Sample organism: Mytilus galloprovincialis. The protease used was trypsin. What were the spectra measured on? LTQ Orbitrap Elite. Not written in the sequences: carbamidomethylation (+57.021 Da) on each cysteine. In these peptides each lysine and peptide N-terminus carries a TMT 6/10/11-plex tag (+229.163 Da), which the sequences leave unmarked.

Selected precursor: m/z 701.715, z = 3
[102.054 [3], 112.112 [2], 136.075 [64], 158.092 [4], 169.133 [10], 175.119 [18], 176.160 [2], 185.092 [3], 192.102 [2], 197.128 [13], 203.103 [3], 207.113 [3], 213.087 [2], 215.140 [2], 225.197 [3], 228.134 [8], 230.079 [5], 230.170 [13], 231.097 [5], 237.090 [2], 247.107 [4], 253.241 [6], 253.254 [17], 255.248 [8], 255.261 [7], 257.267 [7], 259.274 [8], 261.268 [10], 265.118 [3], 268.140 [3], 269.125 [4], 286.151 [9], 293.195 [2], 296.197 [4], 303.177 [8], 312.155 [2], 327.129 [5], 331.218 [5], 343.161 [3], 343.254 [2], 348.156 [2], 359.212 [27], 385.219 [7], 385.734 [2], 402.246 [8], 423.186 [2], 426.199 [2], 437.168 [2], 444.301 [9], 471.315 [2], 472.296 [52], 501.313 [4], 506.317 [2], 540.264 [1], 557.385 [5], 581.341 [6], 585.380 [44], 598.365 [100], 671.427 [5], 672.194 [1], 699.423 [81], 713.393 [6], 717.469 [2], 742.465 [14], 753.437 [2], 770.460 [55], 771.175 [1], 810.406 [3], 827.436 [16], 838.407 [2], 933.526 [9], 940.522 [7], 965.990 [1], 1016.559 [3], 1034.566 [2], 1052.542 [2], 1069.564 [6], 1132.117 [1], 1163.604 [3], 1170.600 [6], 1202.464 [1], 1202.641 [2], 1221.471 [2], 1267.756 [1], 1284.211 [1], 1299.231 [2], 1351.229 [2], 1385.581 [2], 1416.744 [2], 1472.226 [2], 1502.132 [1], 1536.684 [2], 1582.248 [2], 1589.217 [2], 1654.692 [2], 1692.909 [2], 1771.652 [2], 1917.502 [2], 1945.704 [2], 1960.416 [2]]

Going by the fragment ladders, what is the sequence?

The precursor, m/z 701.715 with charge state 3+, has neutral mass 2102.123 Da.

Beginning at water plus a proton (19.018), read the y ions from the C-terminus:
y1 175.119: +156.101 = R
y2 303.177: +128.058 = Q
y3 402.246: +99.069 = V
y4 501.313: +99.067 = V
y5 598.365: +97.052 = P
y6 713.393: +115.028 = D
y7 827.436: +114.043 = N
y8 940.522: +113.086 = L/I
y9 1069.564: +129.042 = E
y10 1170.600: +101.036 = T
Remaining mass between the last y ion and MH+: 932.53 = an unread stretch

b series from the N-terminal end, starting value H+ (1.007):
b1 359.212: +358.205 = E with the terminal +229.16
b2 472.296: +113.084 = L/I
b3 585.380: +113.084 = L/I
b4 699.423: +114.043 = N
b5 770.460: +71.037 = A
b6 933.526: +163.066 = Y
b7 1034.566: +101.040 = T
b8 1163.604: +129.038 = E

Sequence matched: EIINAYTELNDPVVQR (theoretical mass 2102.121 Da). Caveat: nothing in these steps tells L from I.

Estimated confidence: 0.99
Peak annotations: 102.054 -> Imm-E, 136.075 -> Imm-Y, 158.092 -> y1-NH3, 169.133 -> internal PV-CO, 175.119 -> y1, 185.092 -> internal DP-CO, 197.128 -> internal PV, 203.103 -> internal TE-CO, 213.087 -> internal DP, 228.134 -> internal IN, 230.170 -> cleaved tag, 231.097 -> internal TE, 247.107 -> internal YT-H2O, 265.118 -> internal YT, 286.151 -> y2-NH3, 296.197 -> internal PVV, 303.177 -> y2, 312.155 -> internal DPV, 327.129 -> internal NDP, 331.218 -> a1, 343.161 -> internal LND, 359.212 -> b1, 385.219 -> y3-NH3, 402.246 -> y3, 426.199 -> internal NDPV, 444.301 -> a2, 472.296 -> b2, 501.313 -> y4, 557.385 -> a3, 581.341 -> y5-NH3, 585.380 -> b3, 598.365 -> y5, 671.427 -> a4, 699.423 -> b4, 713.393 -> y6, 742.465 -> a5, 753.437 -> b5-NH3, 770.460 -> b5, 810.406 -> y7-NH3, 827.436 -> y7, 933.526 -> b6, 940.522 -> y8, 1016.559 -> b7-H2O, 1034.566 -> b7, 1052.542 -> y9-NH3, 1069.564 -> y9, 1163.604 -> b8, 1170.600 -> y10